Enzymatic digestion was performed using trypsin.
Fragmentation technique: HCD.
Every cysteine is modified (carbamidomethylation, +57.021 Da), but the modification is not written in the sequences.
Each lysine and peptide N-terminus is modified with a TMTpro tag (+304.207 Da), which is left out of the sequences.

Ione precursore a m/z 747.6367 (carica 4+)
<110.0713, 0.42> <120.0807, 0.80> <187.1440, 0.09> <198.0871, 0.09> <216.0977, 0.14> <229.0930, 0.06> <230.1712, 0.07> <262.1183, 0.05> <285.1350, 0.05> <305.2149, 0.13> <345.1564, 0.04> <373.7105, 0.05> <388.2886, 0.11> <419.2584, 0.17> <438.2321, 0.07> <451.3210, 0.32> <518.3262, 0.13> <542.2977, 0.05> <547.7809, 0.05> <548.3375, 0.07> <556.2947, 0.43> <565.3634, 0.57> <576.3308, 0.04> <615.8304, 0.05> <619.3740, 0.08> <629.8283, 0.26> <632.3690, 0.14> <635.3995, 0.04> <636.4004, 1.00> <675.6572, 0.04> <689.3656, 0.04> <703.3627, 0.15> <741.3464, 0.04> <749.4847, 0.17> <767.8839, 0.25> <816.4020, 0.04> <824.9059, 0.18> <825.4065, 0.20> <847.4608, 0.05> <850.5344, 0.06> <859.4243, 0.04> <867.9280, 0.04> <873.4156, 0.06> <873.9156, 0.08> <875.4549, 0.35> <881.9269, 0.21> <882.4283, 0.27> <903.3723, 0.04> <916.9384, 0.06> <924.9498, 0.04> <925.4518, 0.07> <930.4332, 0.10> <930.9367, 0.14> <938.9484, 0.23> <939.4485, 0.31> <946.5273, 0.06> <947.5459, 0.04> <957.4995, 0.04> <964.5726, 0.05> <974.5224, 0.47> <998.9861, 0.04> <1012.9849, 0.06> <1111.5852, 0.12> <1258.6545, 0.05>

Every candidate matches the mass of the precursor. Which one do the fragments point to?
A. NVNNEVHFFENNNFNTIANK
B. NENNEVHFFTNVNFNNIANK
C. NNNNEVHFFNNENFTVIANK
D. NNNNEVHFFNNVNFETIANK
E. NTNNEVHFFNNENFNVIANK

Option A, NVNNEVHFFENNNFNTIANK.

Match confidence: secure
Annotated peaks: [(110.0713, "Imm-H"), (120.0807, "Imm-F"), (198.0871, "int(NT-18)"), (216.0977, "int(NT)"), (229.0930, "int(NN)"), (262.1183, "int(NF)"), (285.1350, "int(HF)"), (305.2149, "cleaved tag"), (419.2584, "b1"), (451.3210, "y1"), (518.3262, "b2"), (547.7809, "b7-17^2"), (548.3375, "y2-17"), (556.2947, "b7^2"), (565.3634, "y2"), (619.3740, "y3-17"), (629.8283, "b8^2"), (632.3690, "b3"), (636.4004, "y3"), (703.3627, "b9^2"), (749.4847, "y4"), (767.8839, "b10^2"), (824.9059, "b11^2"), (825.4065, "b11^2 M+1"), (847.4608, "a5"), (850.5344, "y5"), (873.4156, "b12-17^2"), (873.9156, "b12-17^2 M+1"), (875.4549, "b5"), (881.9269, "b12^2"), (882.4283, "b12^2 M+1"), (930.4332, "b13-17^2"), (930.9367, "b13-17^2 M+1"), (938.9484, "b13^2"), (939.4485, "b13^2 M+1"), (946.5273, "a6"), (947.5459, "y6-17"), (957.4995, "b6-17"), (964.5726, "y6"), (974.5224, "b6"), (1111.5852, "b7"), (1258.6545, "b8")]